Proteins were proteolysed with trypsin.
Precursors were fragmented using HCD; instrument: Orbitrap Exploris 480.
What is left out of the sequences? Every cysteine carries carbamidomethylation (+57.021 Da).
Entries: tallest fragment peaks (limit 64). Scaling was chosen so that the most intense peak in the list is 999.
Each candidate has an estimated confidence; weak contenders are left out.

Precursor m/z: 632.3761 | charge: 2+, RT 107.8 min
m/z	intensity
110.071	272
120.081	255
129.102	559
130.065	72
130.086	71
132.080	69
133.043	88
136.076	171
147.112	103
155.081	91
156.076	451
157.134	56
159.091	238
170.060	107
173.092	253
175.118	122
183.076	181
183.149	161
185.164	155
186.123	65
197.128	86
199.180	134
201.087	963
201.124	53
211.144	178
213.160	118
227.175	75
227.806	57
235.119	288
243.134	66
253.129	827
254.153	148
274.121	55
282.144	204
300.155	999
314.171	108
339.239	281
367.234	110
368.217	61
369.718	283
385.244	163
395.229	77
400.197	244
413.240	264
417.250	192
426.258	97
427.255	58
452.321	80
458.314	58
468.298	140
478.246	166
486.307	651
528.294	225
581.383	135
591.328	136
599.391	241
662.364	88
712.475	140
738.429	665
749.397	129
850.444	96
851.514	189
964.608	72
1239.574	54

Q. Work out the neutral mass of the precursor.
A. The value is 1262.738 Da, the product of (m/z − 1.00728) and 2.

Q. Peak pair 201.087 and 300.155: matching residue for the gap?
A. The match is valine (V): gap 99.068, residue mass 99.068.

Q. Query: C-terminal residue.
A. H (histidine).

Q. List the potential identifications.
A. EAVILPIKFPH
Chance of being right: 99%
Could also be: -

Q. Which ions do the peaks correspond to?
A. 110.071 -> Imm-H, 120.081 -> Imm-F, 156.076 -> y1, 173.092 -> a2, 183.076 -> b2-H2O, 183.149 -> internal LP-CO, 185.164 -> internal VI-CO, 199.180 -> internal IL-CO, 201.087 -> b2, 211.144 -> internal LP, 213.160 -> internal VI, 227.175 -> internal IL, 235.119 -> y2-H2O, 253.129 -> y2, 282.144 -> b3-H2O, 300.155 -> b3, 339.239 -> internal PIK, 369.718 -> y6^2+, 385.244 -> a4, 395.229 -> b4-H2O, 400.197 -> y3, 413.240 -> b4, 426.258 -> y7^2+, 452.321 -> internal LPIK, 486.307 -> internal PIKF, 528.294 -> y4, 738.429 -> y6, 851.514 -> y7

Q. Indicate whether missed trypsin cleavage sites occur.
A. 1 found, after K8.

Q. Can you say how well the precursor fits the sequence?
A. The calculated m/z is 632.3766, so the error is -0.8 ppm.

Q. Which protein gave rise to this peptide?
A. Vacuolar protein sorting-associated protein 4A (Vps4a, Q8VEJ9), residues 141 to 151; the same sequence is also encoded elsewhere (other genes: 1).